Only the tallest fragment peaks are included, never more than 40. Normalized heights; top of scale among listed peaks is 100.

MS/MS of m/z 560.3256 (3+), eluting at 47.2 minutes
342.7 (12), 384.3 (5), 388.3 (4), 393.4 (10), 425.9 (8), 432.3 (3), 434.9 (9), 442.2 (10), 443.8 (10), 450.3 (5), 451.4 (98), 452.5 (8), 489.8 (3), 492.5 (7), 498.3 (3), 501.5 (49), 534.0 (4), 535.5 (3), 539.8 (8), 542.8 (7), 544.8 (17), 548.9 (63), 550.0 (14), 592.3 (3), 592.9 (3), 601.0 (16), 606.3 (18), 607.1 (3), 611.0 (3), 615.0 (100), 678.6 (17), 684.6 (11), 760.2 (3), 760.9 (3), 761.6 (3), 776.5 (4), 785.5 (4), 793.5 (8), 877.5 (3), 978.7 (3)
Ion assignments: 451.4 y1 +K(tmtpro), 678.6 y3 +NI, 793.5 y4 +D, 498.3 y6++ +TT, 442.2 b1 +(tmtpro)-H, 684.6 b3 +LE, 342.7 b3++, 785.5 b4 +T, 393.4 b4++, 443.8 b5++ +T, 501.5 b6++ +D, 615.0 b8++ +NI, 776.5 y4-NH3, 434.9 b5-H2O++, 606.3 b8-H2O++ or b8-NH3++, 452.5 y1 isotope
Top hit: (tmtpro)-HLETTDNIK(tmtpro)
Posterior probability: 99%
Bonds covered: 6 of 8 | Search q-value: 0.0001 | Protein's organism: Mus musculus | Neutral mass: 1677.955 Da

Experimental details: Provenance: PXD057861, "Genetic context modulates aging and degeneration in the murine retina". The sample derives from Mus musculus. Sample conditions: material: retina; mixed conditions: nine mouse strains at 4, 12 and 18 months, both sexes, plus pooled carrier channel. The protease here was trypsin. Instrument: Orbitrap Eclipse; fragmentation: CID. Fragment masses are of low resolution, good to about 0.5 m/z.